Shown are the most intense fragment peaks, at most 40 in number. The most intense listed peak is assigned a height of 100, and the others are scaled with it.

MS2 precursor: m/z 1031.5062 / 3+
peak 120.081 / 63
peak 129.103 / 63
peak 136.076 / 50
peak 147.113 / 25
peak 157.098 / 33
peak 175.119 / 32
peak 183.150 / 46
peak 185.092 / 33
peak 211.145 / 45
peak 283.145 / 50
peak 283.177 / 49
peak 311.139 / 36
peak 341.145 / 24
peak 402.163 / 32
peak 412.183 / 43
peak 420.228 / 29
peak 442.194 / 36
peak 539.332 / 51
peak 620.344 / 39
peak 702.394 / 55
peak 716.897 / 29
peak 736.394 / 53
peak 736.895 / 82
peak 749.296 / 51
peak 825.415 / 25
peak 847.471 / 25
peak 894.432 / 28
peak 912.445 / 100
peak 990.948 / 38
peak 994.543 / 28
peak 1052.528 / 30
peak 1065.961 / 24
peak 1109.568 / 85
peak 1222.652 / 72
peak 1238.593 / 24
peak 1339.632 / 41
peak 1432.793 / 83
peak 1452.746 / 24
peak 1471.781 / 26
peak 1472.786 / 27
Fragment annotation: 147.113 [y1 +K], 420.228 [y4 +AMA], 620.344 [y6 +SL], 847.471 [y8 +NI], 994.543 [y9 +F], 1109.568 [y10 +D], 1222.652 [y11 +L], 1432.793 [y13 +PI], 716.897 [y13^2], 185.092 [b2 +SP], 912.445 [b9], 129.103 [y1-18], 894.432 [b9-18], 157.098 [a2], 120.081 [imm. F]
Top hit: SPPKQDSTAPSSTSSSDPILDFNISLAMAK, 90%
PTMs: none; Intensity explained: 43%; Species: Homo sapiens; Measured neutral mass: 3091.497 Da; Stretches of unproven order: S1-P2, P3-A9, P10-D17, P18-I19, N23-I24, S25-L26, A27-A29

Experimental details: The sample material stems from Homo sapiens. The sample: material: bladder tissue; method: LC-MS/MS, Q Exactive HF. Fragmentation type: HCD.